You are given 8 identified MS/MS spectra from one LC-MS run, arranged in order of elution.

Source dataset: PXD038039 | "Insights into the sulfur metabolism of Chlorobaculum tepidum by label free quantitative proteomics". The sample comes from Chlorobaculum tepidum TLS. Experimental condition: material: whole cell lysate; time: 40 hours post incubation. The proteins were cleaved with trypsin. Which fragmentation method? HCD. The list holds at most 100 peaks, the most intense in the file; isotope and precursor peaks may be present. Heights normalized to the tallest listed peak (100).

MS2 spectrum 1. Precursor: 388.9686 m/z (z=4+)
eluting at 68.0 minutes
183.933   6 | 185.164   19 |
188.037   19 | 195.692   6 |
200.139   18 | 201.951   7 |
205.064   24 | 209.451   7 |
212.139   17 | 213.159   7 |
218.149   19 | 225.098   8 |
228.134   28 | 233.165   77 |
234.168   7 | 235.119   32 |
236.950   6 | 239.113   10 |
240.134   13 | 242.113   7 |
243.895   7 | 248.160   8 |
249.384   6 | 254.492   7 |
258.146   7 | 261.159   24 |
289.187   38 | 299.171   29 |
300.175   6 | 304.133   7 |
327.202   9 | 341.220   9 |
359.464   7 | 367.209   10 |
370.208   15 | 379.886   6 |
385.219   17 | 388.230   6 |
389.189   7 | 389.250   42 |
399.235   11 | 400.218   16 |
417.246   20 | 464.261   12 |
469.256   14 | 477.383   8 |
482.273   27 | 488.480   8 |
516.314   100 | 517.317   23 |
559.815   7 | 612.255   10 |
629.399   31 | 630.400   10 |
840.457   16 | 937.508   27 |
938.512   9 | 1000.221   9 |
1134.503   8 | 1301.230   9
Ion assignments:
mz,ion
248.160,y2
385.219,y3
482.273,y4
840.457,y8
937.508,y9
469.256,y9++
417.246,y12+++
205.064,b2
304.133,b3
367.209,y3-H2O
464.261,y4-H2O
559.815,y11-H2O++
240.134,b3-CH4SO
242.113,int PGS
258.146,int GSI
370.208,int KPGS
938.512,y9 iso1
Best hit: GM[Oxidation]VIAKPGSITPHTK
Confidence: 0.99
Other possibilities: n/a
Observed mass: 1551.845 Da

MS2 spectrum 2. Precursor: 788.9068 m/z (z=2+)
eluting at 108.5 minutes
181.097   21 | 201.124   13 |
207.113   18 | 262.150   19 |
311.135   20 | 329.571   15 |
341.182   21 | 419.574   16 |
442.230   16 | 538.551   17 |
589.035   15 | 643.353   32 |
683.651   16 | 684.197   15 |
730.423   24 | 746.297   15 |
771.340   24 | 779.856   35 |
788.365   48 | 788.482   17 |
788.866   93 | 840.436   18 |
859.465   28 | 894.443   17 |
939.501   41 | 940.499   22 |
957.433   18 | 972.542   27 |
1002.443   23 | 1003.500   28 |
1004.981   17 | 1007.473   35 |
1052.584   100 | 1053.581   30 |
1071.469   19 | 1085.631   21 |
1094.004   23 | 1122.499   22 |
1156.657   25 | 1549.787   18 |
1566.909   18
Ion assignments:
mz,ion
730.423,y7
859.465,y8
972.542,y9
1085.631,y10
1156.657,y11
643.353,y12++
Best hit: SM[Oxidation]GEALIEAIGKGER
Confidence: 0.90
Other possibilities: n/a
Observed mass: 1575.799 Da

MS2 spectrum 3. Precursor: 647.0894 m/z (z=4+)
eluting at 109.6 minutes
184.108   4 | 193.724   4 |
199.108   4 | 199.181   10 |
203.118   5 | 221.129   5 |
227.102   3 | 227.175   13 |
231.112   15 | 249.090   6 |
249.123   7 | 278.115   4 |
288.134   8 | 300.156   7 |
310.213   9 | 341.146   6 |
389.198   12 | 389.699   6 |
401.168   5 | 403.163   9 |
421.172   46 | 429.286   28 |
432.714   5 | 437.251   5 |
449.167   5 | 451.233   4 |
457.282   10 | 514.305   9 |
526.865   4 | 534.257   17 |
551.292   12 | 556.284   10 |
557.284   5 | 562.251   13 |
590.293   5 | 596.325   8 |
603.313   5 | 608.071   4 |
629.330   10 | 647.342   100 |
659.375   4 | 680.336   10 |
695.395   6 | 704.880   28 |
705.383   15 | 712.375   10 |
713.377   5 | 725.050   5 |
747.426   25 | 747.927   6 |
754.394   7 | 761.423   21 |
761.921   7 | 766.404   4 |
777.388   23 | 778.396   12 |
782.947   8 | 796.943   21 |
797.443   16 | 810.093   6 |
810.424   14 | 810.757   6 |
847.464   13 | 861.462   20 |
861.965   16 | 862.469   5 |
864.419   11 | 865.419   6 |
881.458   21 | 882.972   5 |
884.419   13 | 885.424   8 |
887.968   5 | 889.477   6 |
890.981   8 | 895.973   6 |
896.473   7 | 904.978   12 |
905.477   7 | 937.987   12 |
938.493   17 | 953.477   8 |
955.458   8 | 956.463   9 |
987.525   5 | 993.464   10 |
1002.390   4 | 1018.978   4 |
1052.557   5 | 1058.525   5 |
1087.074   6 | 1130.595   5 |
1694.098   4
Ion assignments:
mz,ion
437.251,y3
551.292,y4
680.336,y5
777.388,y6
389.198,y6++
864.419,y7
432.714,y7++
993.464,y8
704.880,b12++
761.423,b13++
796.943,b14++
861.462,b15++
904.978,b16++
895.973,b16-H2O++
341.146,int PEN
389.699,y6++ iso1
705.383,b12++ iso1
761.921,b13++ iso1
778.396,y6 iso1
797.443,b14++ iso1
861.965,b15++ iso1
862.469,b15++ iso2
865.419,y7 iso1
896.473,b16-H2O++ iso1
905.477,b16++ iso1
Best hit: VIRPITEEERANIAESPENYVR
Confidence: 0.90
Other possibilities: n/a
Observed mass: 2584.328 Da
Probable second peptide in the scan: M[Oxidation]TTVDGLFTAGDGVGASGHK [z=3] - b2 249.090, y6 556.284, y8 712.375, y10 884.419, y11 955.458

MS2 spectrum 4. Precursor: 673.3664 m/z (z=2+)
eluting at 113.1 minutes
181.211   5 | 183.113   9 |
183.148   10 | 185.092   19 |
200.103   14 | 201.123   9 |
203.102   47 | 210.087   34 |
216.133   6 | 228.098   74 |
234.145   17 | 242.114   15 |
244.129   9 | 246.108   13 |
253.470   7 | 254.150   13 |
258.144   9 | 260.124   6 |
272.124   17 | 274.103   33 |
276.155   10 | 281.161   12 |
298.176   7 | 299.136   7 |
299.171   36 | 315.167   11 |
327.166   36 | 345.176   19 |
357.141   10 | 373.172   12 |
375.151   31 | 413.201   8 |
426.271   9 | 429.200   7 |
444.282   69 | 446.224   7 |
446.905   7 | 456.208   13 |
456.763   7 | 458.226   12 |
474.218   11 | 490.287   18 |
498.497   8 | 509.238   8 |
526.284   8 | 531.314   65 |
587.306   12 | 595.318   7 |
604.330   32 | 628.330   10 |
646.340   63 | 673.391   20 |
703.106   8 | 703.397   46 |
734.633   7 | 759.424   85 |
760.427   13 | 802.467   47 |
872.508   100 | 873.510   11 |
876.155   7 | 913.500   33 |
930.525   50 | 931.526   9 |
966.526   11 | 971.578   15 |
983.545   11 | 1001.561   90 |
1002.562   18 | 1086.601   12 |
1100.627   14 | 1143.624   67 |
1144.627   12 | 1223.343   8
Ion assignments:
mz,ion
234.145,y2
444.282,y4
531.314,y5
646.340,y6
759.424,y7
872.508,y8
971.578,y9
1086.601,y10
1143.624,y11
203.102,b2
260.124,b3
375.151,b4
474.218,b5
587.306,b6
216.133,y2-H2O
426.271,y4-H2O
628.330,y6-H2O
185.092,b2-H2O
242.114,b3-H2O
357.141,b4-H2O
456.208,b5-H2O
446.224,a5
183.113,int LS-H2O
201.123,int LS
272.124,int GDV
274.103,int TGD
298.176,int SPL
373.172,int TGDV
413.201,int LDSP
760.427,y7 iso1
873.510,y8 iso1
1144.627,y11 iso1
Best hit: TTGDVLLDSPLSK
Confidence: 0.99
Other possibilities: n/a
Observed mass: 1344.718 Da

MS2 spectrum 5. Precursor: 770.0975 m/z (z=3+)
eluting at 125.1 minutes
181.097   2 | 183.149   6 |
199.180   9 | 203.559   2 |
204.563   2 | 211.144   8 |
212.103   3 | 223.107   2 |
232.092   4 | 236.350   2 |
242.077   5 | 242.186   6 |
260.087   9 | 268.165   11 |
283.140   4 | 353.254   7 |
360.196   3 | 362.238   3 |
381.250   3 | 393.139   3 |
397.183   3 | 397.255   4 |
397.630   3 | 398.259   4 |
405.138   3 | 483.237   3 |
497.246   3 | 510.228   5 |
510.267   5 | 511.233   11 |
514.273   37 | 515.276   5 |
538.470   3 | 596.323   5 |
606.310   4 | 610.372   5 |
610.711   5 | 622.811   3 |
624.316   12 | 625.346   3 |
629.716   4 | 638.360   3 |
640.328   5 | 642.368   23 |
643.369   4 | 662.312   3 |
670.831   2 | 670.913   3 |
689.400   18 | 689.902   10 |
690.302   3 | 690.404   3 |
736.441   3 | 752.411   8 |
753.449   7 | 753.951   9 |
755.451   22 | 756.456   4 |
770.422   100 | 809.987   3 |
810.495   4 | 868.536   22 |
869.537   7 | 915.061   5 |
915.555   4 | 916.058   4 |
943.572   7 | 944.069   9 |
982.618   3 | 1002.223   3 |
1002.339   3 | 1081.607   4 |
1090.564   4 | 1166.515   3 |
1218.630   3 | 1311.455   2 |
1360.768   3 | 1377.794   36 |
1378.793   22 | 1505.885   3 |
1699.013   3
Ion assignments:
mz,ion
514.273,y4
642.368,y5
755.451,y6
868.536,y7
1377.794,y12
689.400,y12++
1505.885,y13
753.449,y13++
809.987,y14++
915.061,y16++
943.572,y17++
260.087,b3
690.302,b7
497.246,y4-NH3
625.346,y5-NH3
1360.768,y12-NH3
242.077,b3-H2O
405.138,b4-H2O
232.092,a3
662.312,a7
183.149,int PL-CO
211.144,int PL
242.186,int LK
268.165,int GPL
283.140,int PGQ
381.250,int GPLL
397.183,int PGQN
510.267,int PGQNI
515.276,y4 iso1
643.369,y5 iso1
689.902,y12++ iso1
690.404,y12++ iso2
753.951,y13++ iso1
756.456,y6 iso1
810.495,y14++ iso1
869.537,y7 iso1
915.555,y16++ iso1
916.058,y16++ iso2
944.069,y17++ iso1
1378.793,y12 iso1
Best hit: DGSYGPLLKPGQNILLKPQNR
Confidence: 0.99
Other possibilities: n/a
Observed mass: 2307.271 Da

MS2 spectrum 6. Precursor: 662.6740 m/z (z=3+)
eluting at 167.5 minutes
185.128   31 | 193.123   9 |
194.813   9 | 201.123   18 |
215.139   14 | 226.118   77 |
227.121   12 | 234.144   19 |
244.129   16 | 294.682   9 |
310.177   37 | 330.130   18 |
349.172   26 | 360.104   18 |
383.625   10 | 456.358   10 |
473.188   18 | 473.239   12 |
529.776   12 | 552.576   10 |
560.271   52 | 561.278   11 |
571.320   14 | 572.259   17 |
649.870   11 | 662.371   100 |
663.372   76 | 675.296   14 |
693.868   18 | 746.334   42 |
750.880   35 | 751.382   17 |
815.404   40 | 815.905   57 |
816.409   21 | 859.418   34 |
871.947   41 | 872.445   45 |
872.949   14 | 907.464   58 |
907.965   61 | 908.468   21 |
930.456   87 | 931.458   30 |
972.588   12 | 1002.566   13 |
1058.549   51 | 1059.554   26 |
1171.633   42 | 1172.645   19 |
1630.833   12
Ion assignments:
mz,ion
310.177,y2
473.239,y3
560.271,y4
675.296,y5
746.334,y6
859.418,y7
930.456,y8
1058.549,y9
529.776,y9++
1171.633,y10
750.880,y13++
815.404,y14++
871.947,y15++
907.464,y16++
244.129,b3
226.118,b3-H2O
185.128,int AL
330.130,int DDV
360.104,int EDD
473.188,int LEDD
227.121,b3-H2O iso1
561.278,y4 iso1
751.382,y13++ iso1
815.905,y14++ iso1
816.409,y14++ iso2
872.445,y15++ iso1
872.949,y15++ iso2
907.965,y16++ iso1
908.468,y16++ iso2
931.458,y8 iso1
1059.554,y9 iso1
1172.645,y10 iso1
Best hit: ATALEDDVLKALADSYYK
Confidence: 0.99
Other possibilities: n/a
Observed mass: 1985.000 Da

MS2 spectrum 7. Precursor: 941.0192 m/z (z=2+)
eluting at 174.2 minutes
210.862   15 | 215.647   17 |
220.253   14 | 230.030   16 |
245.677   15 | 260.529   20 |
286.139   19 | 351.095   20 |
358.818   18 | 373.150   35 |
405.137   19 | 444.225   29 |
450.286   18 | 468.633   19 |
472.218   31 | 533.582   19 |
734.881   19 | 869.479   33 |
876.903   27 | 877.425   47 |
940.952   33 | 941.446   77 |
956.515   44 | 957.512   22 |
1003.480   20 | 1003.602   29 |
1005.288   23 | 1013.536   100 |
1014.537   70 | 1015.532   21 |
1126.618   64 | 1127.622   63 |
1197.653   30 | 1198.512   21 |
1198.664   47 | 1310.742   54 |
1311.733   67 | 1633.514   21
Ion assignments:
mz,ion
869.479,y8
956.515,y9
1013.536,y10
1126.618,y11
1197.653,y12
1310.742,y13
286.139,b3
472.218,b4
444.225,a4
373.150,int GEW
957.512,y9 iso1
1014.537,y10 iso1
1015.532,y10 iso2
1127.622,y11 iso1
Best hit: VGEWVLAIGSPLGENLAR
Confidence: 0.90
Other possibilities: n/a
Observed mass: 1880.024 Da

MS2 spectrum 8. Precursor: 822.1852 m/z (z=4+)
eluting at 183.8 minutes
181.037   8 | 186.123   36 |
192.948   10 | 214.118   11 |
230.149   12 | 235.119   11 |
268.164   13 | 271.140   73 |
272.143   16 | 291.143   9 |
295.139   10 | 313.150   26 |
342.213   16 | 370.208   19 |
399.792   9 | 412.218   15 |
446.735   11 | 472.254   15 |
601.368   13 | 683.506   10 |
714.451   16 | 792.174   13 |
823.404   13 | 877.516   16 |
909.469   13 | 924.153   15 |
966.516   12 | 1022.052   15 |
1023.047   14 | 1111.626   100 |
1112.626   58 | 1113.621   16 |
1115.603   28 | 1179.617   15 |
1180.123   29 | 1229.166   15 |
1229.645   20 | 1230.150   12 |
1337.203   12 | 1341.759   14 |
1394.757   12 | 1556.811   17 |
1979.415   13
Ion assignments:
mz,ion
601.368,y5
714.451,y6
877.516,y7
1111.626,y9
1022.052,y17++
1179.617,y20++
1229.166,y21++
271.140,b3
370.208,b4
966.516,b26+++
1556.811,y27-NH3++
342.213,a4
186.123,int VN-CO
214.118,int VN
230.149,int TK
235.119,int PH
295.139,int PSQ-H2O
313.150,int PSQ
412.218,int PSQV
272.143,b3 iso1
1112.626,y9 iso1
1113.621,y9 iso2
1180.123,y20++ iso1
Best hit: GVNVFPSQVESVLLEMSETKPHYLLVVDR
Confidence: 0.90
Other possibilities: n/a
Observed mass: 3284.712 Da